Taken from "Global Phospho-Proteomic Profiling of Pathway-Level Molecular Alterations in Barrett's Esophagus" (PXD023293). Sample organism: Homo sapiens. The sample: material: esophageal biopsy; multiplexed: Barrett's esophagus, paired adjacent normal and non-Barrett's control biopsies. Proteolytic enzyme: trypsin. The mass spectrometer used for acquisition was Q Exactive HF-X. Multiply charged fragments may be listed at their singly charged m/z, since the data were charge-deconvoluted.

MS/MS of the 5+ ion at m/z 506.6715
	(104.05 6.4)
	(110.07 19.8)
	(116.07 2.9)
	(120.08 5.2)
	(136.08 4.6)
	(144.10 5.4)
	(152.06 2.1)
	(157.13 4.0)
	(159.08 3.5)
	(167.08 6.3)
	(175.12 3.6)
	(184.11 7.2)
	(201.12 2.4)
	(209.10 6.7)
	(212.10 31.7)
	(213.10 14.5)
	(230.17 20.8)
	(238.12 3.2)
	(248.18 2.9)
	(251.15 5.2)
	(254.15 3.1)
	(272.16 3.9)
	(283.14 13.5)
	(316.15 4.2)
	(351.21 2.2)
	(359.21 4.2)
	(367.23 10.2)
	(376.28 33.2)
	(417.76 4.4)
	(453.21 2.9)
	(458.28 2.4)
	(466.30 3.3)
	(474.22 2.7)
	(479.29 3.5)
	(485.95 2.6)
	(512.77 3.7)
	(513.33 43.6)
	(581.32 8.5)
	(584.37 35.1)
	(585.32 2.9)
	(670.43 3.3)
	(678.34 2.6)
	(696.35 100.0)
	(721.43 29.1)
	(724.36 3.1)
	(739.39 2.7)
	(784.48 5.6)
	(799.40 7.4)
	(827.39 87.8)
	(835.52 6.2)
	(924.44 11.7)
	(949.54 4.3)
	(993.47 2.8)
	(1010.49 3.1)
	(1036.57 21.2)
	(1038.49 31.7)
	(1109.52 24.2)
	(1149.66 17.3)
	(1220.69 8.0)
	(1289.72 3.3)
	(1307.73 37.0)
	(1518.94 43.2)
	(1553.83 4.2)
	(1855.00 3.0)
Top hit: [TMT6plex]-HVDDMPNALSALSDLHAHK[TMT6plex]
Posterior probability: 0.99
Mods: a TMT 6/10/11-plex tag on the N-terminus and a TMT 6/10/11-plex tag on K19
Formula: C104[13C]8H179N29[15N]2O33S
Calculated mass: 2528.3211 Da
Precursor mass error: -0.0 ppm
Source protein: Hemoglobin subunit alpha (HBA1, P69905)
Organism: Homo sapiens
Precursor neutral mass: 2528.321 Da
Specificity: one end was not made by the enzyme
Residues the ladder does not order: none
Peak assignments: 104.05 = immonium M, 110.07 = immonium H, 159.08 = internal-SA, 184.11 = internal-PN-CO, 201.12 = internal-LS, 209.10 = internal-HA, 212.10 = internal-PN, 230.17 = cleaved tag, 251.15 = internal-LH, 254.15 = internal-ALS-H2O, 272.16 = internal-ALS, 283.14 = internal-PNA, 316.15 = internal-LSD, 367.23 = b1, 376.28 = y1, 417.76 = y5 2+, 453.21 = internal-SDLH, 466.30 = b2, 513.33 = y2, 581.32 = b3, 584.37 = y3, 678.34 = b4-H2O, 696.35 = b4, 721.43 = y4, 799.40 = a5, 827.39 = b5, 924.44 = b6, 949.54 = y6, 1010.49 = a7, 1036.57 = y7, 1038.49 = b7, 1109.52 = b8, 1149.66 = y8, 1220.69 = y9, 1289.72 = y10-H2O, 1307.73 = y10